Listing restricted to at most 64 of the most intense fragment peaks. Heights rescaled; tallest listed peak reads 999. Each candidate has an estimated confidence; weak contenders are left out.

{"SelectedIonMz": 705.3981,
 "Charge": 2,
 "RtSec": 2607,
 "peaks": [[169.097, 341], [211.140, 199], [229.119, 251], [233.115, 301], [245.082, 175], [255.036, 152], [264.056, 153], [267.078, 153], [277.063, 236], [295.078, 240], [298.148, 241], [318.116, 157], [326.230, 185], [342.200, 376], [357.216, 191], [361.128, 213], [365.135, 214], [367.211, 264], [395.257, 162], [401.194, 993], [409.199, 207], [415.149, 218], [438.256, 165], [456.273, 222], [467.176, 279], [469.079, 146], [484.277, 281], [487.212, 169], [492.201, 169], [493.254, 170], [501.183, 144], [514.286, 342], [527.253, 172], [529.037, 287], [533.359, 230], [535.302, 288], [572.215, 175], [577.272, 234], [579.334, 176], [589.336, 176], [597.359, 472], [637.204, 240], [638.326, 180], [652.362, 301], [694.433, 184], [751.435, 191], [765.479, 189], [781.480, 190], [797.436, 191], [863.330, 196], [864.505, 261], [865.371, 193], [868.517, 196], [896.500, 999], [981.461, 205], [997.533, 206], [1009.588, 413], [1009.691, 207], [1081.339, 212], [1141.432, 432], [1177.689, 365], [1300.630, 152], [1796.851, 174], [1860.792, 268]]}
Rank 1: LDLAPSSLVLPAVD
Reliability: confident, 99%
Lower-ranked matches: -
Chemical formula: C64H108N14O21
Mass error: +0.2 ppm
Protein match: V-type proton ATPase subunit S1 (ATP6AP1, Q15904)
Organism: Homo sapiens
Order not shown by the fragments: L1-D2, P5-L8, P11-A12, V13-D14
Assignments: 229.119 b2, 233.115 y2, 342.200 b3, 401.194 y4, 484.277 internal PSSLV, 514.286 y5, 579.334 b6-18, 597.359 internal PSSLVL, 797.436 b8, 868.517 a9, 896.500 b9, 997.533 y10, 1009.588 b10, 1177.689 b12

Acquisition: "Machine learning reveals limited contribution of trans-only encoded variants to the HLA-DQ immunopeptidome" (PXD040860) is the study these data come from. Sample from Homo sapiens. Recorded for this sample: run type: fraction series; strain: IHW09052; material: HLA-homozygous B lymphoblastoid cells; medium: RPMI with 15% fetal bovine serum and sodium pyruvate; extract: HLA-DQ-bound peptides (SPVL3 antibody affinity eluate); fraction: RP-HPLC fraction 25. The peptides were measured without protease digestion. MS instrument: TripleTOF 5600.